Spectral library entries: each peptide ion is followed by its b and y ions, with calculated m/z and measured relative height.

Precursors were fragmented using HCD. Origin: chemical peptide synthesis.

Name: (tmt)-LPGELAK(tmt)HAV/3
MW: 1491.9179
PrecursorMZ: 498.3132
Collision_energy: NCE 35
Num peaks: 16
118.086 2 y1
189.123 4 y2
326.182 12 y3
342.224 2 y4 2+
343.254 24 b1
377.742 2 y5 2+
434.284 4 y6 2+
497.328 8 b3
575.843 11 y9 2+
584.379 100 b7 2+
626.371 29 b4
652.908 4 b8 2+
683.440 4 y4
739.455 7 b5
754.477 3 y5
810.492 2 b6

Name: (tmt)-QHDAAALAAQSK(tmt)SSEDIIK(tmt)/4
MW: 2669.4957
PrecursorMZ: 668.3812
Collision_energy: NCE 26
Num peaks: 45
245.184 1 y2 2+
305.661 8 b3 2+
341.180 13 b4 2+
376.276 21 y1
376.698 34 b5 2+
412.217 100 b6 2+
468.759 67 b7 2+
489.360 38 y2
495.288 2 b2
504.277 73 b8 2+
531.647 4 y10 3+
539.796 30 b9 2+
555.326 5 y11 3+
579.005 3 y12 3+
579.993 2 b13 3+
602.444 8 y3
603.825 19 b10 2+
610.315 2 b3
616.700 3 y13 3+
647.341 12 b11 2+
681.352 2 b4
689.421 19 y8 2+
690.360 13 b16 3+
717.471 11 y4
728.055 2 b17 3+
732.937 37 y9 2+
752.389 4 b5
796.967 42 y10 2+
823.426 11 b6
825.970 5 b12 2+
832.485 50 y11 2+
846.513 6 y5
868.004 42 y12 2+
913.002 1 b14 2+
924.546 9 y13 2+
933.545 3 y6
936.510 6 b7
960.064 5 y14 2+
977.523 2 b15 2+
995.583 2 y15 2+
1007.547 3 b8
1020.577 6 y7
1035.037 4 b16 2+
1078.584 2 b9
1091.579 3 b17 2+

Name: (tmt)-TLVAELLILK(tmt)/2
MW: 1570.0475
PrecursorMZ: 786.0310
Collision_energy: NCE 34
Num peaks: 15
331.218 33 b1
376.276 100 y1
444.302 24 b2
489.360 70 y2
543.370 63 b3
602.444 54 y3
614.407 27 b4
715.528 49 y4
743.450 65 b5
828.612 28 y5
856.534 62 b6
957.655 21 y6
969.618 45 b7
1028.692 30 y7
1082.702 29 b8

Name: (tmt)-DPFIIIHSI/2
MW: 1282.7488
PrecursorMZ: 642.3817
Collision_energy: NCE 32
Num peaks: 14
110.071 70 imm(H)
219.134 5 y2
345.197 25 b1
356.193 49 y3
442.250 2 b2
469.277 6 y4
533.318 36 b7 2+
576.834 36 b8 2+
582.361 2 y5
589.318 15 b3
702.402 66 b4
815.486 100 b5
928.570 95 b6
939.566 3 y8

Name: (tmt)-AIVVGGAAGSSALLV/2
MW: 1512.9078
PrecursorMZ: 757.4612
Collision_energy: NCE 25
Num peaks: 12
231.170 75 y2
344.254 12 y3
414.291 12 b2
513.360 38 b3
612.428 38 b4
797.508 75 b7
868.545 100 b8
925.567 50 b9
1012.599 25 b10
1099.631 25 b11
1170.668 88 b12
1283.752 62 b13

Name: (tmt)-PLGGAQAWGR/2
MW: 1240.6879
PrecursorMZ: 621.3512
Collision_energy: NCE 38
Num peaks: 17
175.119 100 y1
232.140 26 y2
327.223 8 b1
418.220 22 y3
440.307 55 b2
489.257 19 y4
497.328 26 b3
554.350 43 b4
617.315 10 y5
625.387 61 b5
688.353 7 y6
745.374 17 y7
753.446 86 b6
802.395 63 y8
824.483 89 b7
915.480 27 y9
1010.562 11 b8

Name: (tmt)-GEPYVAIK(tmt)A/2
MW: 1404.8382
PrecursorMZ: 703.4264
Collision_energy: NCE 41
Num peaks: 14
287.192 36 b1
416.234 100 b2
447.313 51 y2
513.287 21 b3
560.397 34 y3
631.434 46 y4
658.903 5 b8 2+
676.350 65 b4
730.502 22 y5
775.419 59 b5
846.456 73 b6
893.566 10 y6
959.540 24 b7
990.619 36 y7

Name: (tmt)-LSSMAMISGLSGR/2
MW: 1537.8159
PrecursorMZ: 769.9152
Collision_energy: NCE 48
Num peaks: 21
175.119 53 y1
232.140 17 y2
319.172 17 y3
343.254 49 b1
430.286 33 b2
432.257 7 y4
489.278 8 y5
517.318 53 b3
576.310 12 y6
648.359 68 b4
689.394 7 y7
719.396 100 b5
820.435 6 y8
850.436 39 b6
891.472 7 y9
963.520 6 b7
1022.512 3 y10
1050.552 3 b8
1107.574 2 b9
1109.544 3 y11
1196.576 9 y12

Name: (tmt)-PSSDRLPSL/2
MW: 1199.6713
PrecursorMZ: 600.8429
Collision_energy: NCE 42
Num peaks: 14
132.102 7 y1
219.134 19 y2
316.187 56 y3
386.711 100 b5 2+
414.255 22 b2
443.253 9 b6 2+
491.780 4 b7 2+
501.287 18 b3
535.296 19 b8 2+
585.372 51 y5
616.314 65 b4
772.415 4 b5
787.431 7 y7
874.463 14 y8

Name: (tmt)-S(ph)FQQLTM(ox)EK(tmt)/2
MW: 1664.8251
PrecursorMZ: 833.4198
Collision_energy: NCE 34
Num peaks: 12
376.276 100 y1
397.169 62 b1
505.318 52 y2
652.354 13 y3
672.296 28 b3
753.401 46 y4
800.354 44 b4
866.485 21 y5
913.438 17 b5
994.544 13 y6
1122.603 8 y7
1269.671 8 y8

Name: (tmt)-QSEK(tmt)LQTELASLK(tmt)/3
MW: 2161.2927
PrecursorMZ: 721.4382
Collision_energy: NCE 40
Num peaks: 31
358.229 37 b1
376.276 86 y1
445.261 12 b2
466.284 31 b4 2+
489.360 29 y2
522.826 31 b5 2+
574.303 24 b3
576.392 64 y3
586.856 62 b6 2+
637.379 28 b7 2+
647.429 63 y4
701.901 100 b8 2+
758.443 46 b9 2+
760.513 39 y5
793.961 33 b10 2+
795.006 15 y10 2+
837.477 17 b11 2+
859.527 9 y11 2+
889.556 29 y6
894.019 3 b12 2+
903.043 22 y12 2+
931.561 12 b4
990.603 29 y7
1044.645 8 b5
1118.662 20 y8
1172.704 7 b6
1231.746 14 y9
1273.752 4 b7
1402.794 10 b8
1515.878 3 b9
1586.915 3 b10

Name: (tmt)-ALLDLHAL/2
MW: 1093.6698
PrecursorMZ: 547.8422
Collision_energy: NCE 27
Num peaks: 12
203.139 3 y2
301.207 1 b1
340.198 12 y3
341.200 2 y6 2+
414.291 1 b2
446.776 100 b6 2+
453.282 20 y4
482.295 68 b7 2+
527.375 2 b3
642.402 51 b4
755.486 49 b5
892.545 2 b6

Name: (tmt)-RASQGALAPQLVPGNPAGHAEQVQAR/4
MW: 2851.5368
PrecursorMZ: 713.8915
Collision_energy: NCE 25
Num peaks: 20
457.274 9 b7 2+
469.744 9 y8 2+
492.793 64 b8 2+
582.299 18 y11 2+
605.349 36 b10 2+
623.662 55 y18 3+
661.891 55 b11 2+
684.715 9 b19 3+
685.036 9 y20 3+
711.425 91 b12 2+
716.358 100 y14 2+
765.892 18 y15 2+
801.421 9 y7
822.434 9 y16 2+
845.484 18 b15 2+
934.990 36 y18 2+
984.579 36 b8
995.502 9 y9
1163.592 9 y11
1431.709 18 y14